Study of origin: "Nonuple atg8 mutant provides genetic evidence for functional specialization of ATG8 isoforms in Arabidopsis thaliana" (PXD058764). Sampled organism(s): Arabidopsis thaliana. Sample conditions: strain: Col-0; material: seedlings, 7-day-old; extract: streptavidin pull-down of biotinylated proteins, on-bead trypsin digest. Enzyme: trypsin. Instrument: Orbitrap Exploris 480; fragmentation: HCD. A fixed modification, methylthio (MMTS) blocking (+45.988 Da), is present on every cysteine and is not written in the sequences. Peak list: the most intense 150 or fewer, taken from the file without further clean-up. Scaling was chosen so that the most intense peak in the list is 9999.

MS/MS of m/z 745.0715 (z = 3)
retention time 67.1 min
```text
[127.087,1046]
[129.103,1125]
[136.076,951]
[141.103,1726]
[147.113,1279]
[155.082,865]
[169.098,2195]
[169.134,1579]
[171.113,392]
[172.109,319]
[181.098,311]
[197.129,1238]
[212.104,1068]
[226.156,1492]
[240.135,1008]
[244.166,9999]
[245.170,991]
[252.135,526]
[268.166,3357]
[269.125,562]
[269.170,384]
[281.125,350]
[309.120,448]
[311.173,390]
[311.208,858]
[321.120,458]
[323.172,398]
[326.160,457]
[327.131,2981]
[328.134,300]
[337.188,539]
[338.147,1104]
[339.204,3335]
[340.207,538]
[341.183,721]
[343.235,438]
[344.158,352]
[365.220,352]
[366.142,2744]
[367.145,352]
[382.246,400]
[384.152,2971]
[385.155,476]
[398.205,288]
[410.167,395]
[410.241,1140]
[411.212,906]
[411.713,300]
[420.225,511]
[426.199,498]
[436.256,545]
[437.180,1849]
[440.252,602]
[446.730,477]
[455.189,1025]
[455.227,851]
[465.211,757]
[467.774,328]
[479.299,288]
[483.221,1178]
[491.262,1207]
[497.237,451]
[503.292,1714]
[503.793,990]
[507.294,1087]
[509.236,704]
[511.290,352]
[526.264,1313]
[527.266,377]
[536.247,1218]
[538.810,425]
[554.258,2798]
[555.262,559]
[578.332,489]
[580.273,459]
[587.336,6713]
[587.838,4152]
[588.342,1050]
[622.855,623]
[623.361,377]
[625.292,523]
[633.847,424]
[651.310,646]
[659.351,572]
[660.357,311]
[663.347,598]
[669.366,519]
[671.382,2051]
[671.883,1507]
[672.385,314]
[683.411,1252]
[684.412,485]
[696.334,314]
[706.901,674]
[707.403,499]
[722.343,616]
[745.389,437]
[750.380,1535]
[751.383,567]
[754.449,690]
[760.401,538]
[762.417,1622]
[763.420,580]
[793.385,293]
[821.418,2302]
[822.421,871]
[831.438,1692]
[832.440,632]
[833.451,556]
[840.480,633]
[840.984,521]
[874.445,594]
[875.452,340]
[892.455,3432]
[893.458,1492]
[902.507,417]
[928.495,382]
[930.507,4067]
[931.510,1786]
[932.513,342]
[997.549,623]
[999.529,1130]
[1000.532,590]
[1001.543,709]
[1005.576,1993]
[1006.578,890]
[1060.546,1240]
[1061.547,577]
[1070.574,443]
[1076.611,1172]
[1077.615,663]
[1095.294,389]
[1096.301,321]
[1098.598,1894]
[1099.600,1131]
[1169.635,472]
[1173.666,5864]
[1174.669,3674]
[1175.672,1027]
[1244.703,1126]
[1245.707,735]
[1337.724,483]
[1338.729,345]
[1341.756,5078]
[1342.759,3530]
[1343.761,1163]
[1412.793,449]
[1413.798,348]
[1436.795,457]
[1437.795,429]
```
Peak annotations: 127.087 a2+, 129.103 y1-H2O+, 141.103 int AP-CO, 147.113 y1+, 155.082 b2+, 169.098 int AP, 169.134 int PV-CO, 171.113 int VA, 181.098 int T[Dehydrated]P, 197.129 int PV, 212.104 b3+, 226.156 y2-H2O+, 240.135 int AAP, 244.166 y2+, 245.170 y2+ iso1, 252.135 int AT[Dehydrated]P, 268.166 int VAP, 269.125 b4+, 269.170 int VAP iso1, 311.173 int AAPA, 323.172 int PAAT[Dehydrated], 327.131 int PGGD, 328.134 int PGGD iso1, 337.188 int APAP, 339.204 int APVA, 340.207 int APVA iso1, 341.183 int APTA, 343.235 y3+, 366.142 b5-H2O+, 367.145 b5-H2O+ iso1, 384.152 b5+, 385.155 b5+ iso1, 420.225 int PAAT[Dehydrated]P, 426.199 int PGGDV, 436.256 int PVAAP, 440.252 int PTAAV, 455.227 a6+, 465.211 b6-H2O+, 467.774 y10++, 483.221 b6+, 491.262 int PAPAAT[Dehydrated], 497.237 int PGGDVA, 503.292 y11++, 503.793 y11++ iso1, 507.294 int PVAAPA, 526.264 a7+, 527.266 a7+ iso1, 536.247 b7-H2O+, 538.810 y12++, 554.258 b7+, 555.262 b7+ iso1, 578.332 y13-H2O++, 587.336 y13++, 587.838 y13++ iso1, 588.342 y13++ iso2, 622.855 y14++, 623.361 y14++ iso1, 651.310 b8+, 671.382 y15++, 671.883 y15++ iso1, 672.385 y15++ iso2, 683.411 y7+, 684.412 y7+ iso1, 706.901 y16++, 707.403 y16++ iso1, 750.380 b9+, 751.383 b9+ iso1, 754.449 y8+, 821.418 b10+, 822.421 b10+ iso1, 840.480 y19++, 840.984 y19++ iso1, 874.445 b11-H2O+, 875.452 b11-H2O+ iso1, 892.455 b11+, 893.458 b11+ iso1, 1005.576 y11+, 1006.578 y11+ iso1, 1060.546 b13+, 1061.547 b13+ iso1, 1076.611 y12+, 1077.615 y12+ iso1, 1173.666 y13+, 1174.669 y13+ iso1, 1175.672 y13+ iso2, 1244.703 y14+, 1245.707 y14+ iso1, 1341.756 y15+, 1342.759 y15+ iso1, 1343.761 y15+ iso2, 1412.793 y16+, 1413.798 y16+ iso1
Proposed peptide: GPGGDVAPVAAPAPAAT[Dehydrated]PAPTAAVPK - 0.85
Mods: dehydration on T17
Elemental formula: C101H161N27O30
Error: +1.1 ppm
Explained intensity: 76%
Bond coverage: 20 of 25
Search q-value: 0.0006